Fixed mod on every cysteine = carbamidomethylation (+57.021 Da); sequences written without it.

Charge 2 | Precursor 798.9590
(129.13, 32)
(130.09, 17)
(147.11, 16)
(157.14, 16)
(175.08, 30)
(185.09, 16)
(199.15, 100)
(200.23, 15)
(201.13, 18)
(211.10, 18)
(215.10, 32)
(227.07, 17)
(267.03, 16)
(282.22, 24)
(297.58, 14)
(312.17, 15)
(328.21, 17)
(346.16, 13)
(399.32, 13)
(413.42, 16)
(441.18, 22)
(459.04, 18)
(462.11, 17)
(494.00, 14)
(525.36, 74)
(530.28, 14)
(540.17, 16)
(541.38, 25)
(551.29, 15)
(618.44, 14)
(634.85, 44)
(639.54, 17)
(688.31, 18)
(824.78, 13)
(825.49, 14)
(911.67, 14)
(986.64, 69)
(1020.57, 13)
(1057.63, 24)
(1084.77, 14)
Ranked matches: {"ELSPLAPLHNPPAIK": "90%"}
Modifications: none | Molecular formula: C74H121N19O20 | Calculated mass: 1595.9035 Da | Mass error: -0.1 ppm | Matched intensity: 40% | Protein: Acetate kinase (ackA, A0QQK1) | Residues: 95-109 | Observed mass: 1595.903 Da | Residues whose order the peaks leave open: E1-S3, P4-L5, P7-H9, P11-I14
Explained peaks:
(129.13, 32) [y1-18]
(130.09, 17) [?]
(147.11, 16) [y1]
(157.14, 16) [?]
(175.08, 30) [?]
(185.09, 16) [?]
(199.15, 100) [?]
(200.23, 15) [?]
(201.13, 18) [?]
(211.10, 18) [?]
(215.10, 32) [a2]
(227.07, 17) [?]
(267.03, 16) [?]
(282.22, 24) [?]
(297.58, 14) [?]
(312.17, 15) [b3-18]
(328.21, 17) [?]
(346.16, 13) [?]
(399.32, 13) [a4]
(413.42, 16) [?]
(441.18, 22) [?]
(459.04, 18) [?]
(462.11, 17) [?]
(494.00, 14) [y9^2+]
(525.36, 74) [y5]
(530.28, 14) [?]
(540.17, 16) [b5]
(541.38, 25) [?]
(551.29, 15) [?]
(618.44, 14) [?]
(634.85, 44) [y12^2+]
(639.54, 17) [y6]
(688.31, 18) [?]
(824.78, 13) [?]
(825.49, 14) [?]
(911.67, 14) [?]
(986.64, 69) [y9]
(1020.57, 13) [?]
(1057.63, 24) [y10]
(1084.77, 14) [?]

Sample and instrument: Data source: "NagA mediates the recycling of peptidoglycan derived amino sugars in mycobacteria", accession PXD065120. The sample originates from Mycolicibacterium smegmatis. Experimental condition: material: whole cells; medium: Middlebrook 7H9; time: mid-exponential phase (OD600 0.8); genotype: wild type. Cleavage enzyme: trypsin. Instrument | Orbitrap Fusion. Fragment masses are of low resolution, good to about 0.5 m/z.